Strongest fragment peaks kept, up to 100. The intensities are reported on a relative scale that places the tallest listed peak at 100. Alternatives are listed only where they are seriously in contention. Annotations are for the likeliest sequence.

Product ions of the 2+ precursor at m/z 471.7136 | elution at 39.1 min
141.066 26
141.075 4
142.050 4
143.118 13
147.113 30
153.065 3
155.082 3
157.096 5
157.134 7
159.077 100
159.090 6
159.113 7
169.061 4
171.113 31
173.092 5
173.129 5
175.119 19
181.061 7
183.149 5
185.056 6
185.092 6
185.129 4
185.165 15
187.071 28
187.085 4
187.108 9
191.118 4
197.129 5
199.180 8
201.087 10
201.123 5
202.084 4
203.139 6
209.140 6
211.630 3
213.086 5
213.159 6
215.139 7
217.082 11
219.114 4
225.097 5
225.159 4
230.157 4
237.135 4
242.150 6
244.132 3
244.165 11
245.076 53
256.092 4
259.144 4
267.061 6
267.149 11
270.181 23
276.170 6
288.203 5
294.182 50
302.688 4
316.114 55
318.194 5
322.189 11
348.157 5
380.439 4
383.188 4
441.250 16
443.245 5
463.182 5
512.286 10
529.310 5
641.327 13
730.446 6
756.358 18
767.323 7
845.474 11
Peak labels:
m/z 147.11: y1
m/z 159.08: a2
m/z 169.06: b2-H2O
m/z 187.07: b2
m/z 276.17: y2-H2O
m/z 294.18: y2
m/z 316.11: int ADE
m/z 348.16: int EAF
m/z 441.25: y3
m/z 463.18: int DEAF
m/z 512.29: y4
m/z 641.33: y5
m/z 756.36: y6
Possible sequences:
1. DADEAFFK | 99%
Mods: none
Formula: C43H59N9O15
Precursor error: -0.4 ppm
Backbone bonds with an ion: 6 of 7
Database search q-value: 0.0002
Organism: Madurella mycetomatis
Observed mass: 941.413 Da
Peptide ends: one end was not made by the enzyme
Order not fixed by the main ion series: D1-A2

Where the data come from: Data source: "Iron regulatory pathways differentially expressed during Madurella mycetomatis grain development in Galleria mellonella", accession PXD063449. Sample origin: Madurella mycetomatis. Recorded for this sample: strain: MM55; material: mycelia; treatment: iron limitation; time: 7 days; medium: iron-deplete yeast nitrogen base with glucose and glutamine, pH 6.5; extract: SDS lysate, FASP tryptic digest. The protease here was trypsin. Fragmentation: HCD; instrument: Q Exactive.